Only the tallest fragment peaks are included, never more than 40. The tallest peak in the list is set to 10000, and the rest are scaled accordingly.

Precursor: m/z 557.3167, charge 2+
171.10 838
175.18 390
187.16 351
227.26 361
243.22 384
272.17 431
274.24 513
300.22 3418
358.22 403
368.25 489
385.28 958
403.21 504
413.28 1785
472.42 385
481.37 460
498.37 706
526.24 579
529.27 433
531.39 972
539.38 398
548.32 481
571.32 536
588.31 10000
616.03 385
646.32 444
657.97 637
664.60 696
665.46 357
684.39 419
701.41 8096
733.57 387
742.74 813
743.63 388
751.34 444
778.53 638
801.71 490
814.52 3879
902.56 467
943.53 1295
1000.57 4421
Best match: LGELLGQEVR
How sure: confident
Mods: none; Calculated mass: 1112.6190 Da; Mass error: -0.1 ppm; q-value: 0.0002
Fragment matches: 171.10 = b2, 175.18 = y1, 272.17 = a3, 274.24 = y2, 300.22 = b3, 385.28 = a4 or y3-18, 403.21 = y3, 413.28 = b4, 472.42 = y8(2+), 498.37 = a5, 526.24 = b5, 531.39 = y4, 548.32 = precursor-18(2+), 571.32 = y5-17, 588.31 = y5, 684.39 = y6-17, 701.41 = y6, 814.52 = y7, 943.53 = y8, 1000.57 = y9

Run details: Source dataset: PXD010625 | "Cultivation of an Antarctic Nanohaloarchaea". Conditions of this sample: run type: fraction series; organism: Candidatus Nanohaloarchaeum antarcticus with Halorubrum lacusprofundi (enrichment co-culture); material: cells (whole cell protein extract); extract: SDS-PAGE gel slice, in-gel trypsin digest; fraction: gel slice below 52 kDa. Cleavage enzyme: trypsin. Data acquired on Orbitrap Fusion Lumos. Fragment masses are of low resolution, good to about 0.5 m/z.